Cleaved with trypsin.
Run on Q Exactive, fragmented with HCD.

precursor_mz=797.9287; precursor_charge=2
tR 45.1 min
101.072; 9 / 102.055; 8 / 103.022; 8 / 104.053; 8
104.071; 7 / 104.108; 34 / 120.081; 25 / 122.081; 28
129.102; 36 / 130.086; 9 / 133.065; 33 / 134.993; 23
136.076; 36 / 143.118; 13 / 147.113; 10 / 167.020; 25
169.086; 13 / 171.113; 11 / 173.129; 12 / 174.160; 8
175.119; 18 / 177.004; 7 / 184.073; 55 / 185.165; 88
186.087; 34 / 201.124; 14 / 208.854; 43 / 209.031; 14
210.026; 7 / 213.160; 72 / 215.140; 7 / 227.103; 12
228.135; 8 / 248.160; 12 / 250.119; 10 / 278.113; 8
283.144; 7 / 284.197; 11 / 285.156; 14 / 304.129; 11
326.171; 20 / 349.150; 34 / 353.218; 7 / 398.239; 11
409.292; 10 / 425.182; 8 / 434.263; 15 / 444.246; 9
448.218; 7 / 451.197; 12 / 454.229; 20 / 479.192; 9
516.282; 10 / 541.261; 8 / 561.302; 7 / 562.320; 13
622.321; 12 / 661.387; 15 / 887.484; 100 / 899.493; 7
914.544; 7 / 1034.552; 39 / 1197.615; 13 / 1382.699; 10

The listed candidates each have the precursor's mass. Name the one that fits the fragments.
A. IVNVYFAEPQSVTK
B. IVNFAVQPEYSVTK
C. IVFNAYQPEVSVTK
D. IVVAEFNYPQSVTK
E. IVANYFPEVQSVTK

Best fit: E
Matches (b and y ions) = 6 for A, 6 for B, 8 for C, 6 for D and 14 for E.

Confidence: 99%
Assignments:
imm Q	101.07
imm E	102.06
imm F	120.08
y1-18	129.10
y1-17	130.09
imm Y	136.08
internal VA-28	143.12
y1	147.11
internal VA	171.11
internal VT-28	173.13
a2	185.17
internal AN	186.09
internal VT	201.12
b2	213.16
internal PE	227.10
internal VQ	228.14
y2	248.16
internal NY-28	250.12
internal NY	278.11
b3	284.20
internal VAN	285.16
internal PEV	326.17
internal ANY	349.15
b4	398.24
internal NYF	425.18
y4	434.26
y8(2+)	444.25
internal VANY	448.22
internal PEVQ	454.23
internal PEVQS	541.26
b5	561.30
y5	562.32
y6	661.39
y8	887.48
y9	1034.55
y10	1197.62
y12	1382.70